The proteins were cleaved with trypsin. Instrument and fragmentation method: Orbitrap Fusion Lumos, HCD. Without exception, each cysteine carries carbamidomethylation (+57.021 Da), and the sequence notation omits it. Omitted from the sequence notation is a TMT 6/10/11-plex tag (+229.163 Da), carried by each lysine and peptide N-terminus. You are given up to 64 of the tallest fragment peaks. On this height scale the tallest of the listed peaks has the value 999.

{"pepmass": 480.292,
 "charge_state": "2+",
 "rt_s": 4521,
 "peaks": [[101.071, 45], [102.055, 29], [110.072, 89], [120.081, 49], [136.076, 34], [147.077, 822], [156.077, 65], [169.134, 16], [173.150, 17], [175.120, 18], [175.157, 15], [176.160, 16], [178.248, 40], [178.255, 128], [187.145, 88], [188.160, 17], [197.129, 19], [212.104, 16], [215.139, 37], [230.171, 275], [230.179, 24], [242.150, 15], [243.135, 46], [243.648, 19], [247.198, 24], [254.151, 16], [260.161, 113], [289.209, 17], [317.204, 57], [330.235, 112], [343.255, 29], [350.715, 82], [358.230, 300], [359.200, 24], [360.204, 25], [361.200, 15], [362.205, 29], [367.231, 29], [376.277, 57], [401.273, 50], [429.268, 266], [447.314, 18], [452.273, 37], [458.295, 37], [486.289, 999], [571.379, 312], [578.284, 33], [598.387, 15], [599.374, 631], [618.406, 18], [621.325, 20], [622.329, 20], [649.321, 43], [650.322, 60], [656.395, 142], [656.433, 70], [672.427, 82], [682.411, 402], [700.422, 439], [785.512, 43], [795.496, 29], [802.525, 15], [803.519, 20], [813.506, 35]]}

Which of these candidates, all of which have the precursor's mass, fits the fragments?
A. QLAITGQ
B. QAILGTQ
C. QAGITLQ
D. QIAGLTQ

C; QAGITLQ. b and y ion matches: 3 for A, 4 for B, 8 for C and 4 for D.

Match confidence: secure, 99%
Annotated peaks:
101.071	imm Q
147.077	y1
187.145	int. IT-CO
197.129	int. IT-H2O
215.139	int. IT
230.171	whole tag
242.150	y2-H2O
243.135	y2-NH3
260.161	y2
330.235	a1
358.230	b1
401.273	a2
429.268	b2
458.295	a3
486.289	b3
571.379	a4
599.374	b4
672.427	a5
682.411	b5-H2O
700.422	b5
785.512	a6
795.496	b6-H2O
813.506	b6